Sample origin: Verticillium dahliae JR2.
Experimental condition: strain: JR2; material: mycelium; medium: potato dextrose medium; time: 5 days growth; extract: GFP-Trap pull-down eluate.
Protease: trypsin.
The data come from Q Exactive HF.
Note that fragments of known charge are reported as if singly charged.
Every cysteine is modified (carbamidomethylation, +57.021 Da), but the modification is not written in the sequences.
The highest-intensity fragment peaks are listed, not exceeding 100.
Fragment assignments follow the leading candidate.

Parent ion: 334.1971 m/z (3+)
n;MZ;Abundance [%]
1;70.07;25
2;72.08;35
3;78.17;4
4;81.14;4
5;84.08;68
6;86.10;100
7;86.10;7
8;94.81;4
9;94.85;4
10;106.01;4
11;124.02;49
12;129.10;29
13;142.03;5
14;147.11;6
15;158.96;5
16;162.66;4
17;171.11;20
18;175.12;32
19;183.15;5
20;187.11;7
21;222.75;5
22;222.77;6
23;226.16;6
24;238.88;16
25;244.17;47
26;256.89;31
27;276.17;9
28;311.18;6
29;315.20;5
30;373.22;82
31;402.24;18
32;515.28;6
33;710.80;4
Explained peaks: y1 +R 175.12; y2 +T 276.17; y3 +P 373.22; y3²⁺ 187.11; b5 515.28; int(VA) 171.11; immonium P 70.07; immonium V 72.08; immonium K-NH3 84.08; immonium L/I 86.10
Peptide: KVAESIPTR (confidence 0.95)
Calculated mass: 999.5713 Da
Mass error: -1.8 ppm
Explained intensity: 59%
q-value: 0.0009
Source protein: RFX-type winged-helix domain-containing protein (BJF96_g1402, A0A2J8E2X3)
Residues: 553-561
Organism: Verticillium dahliae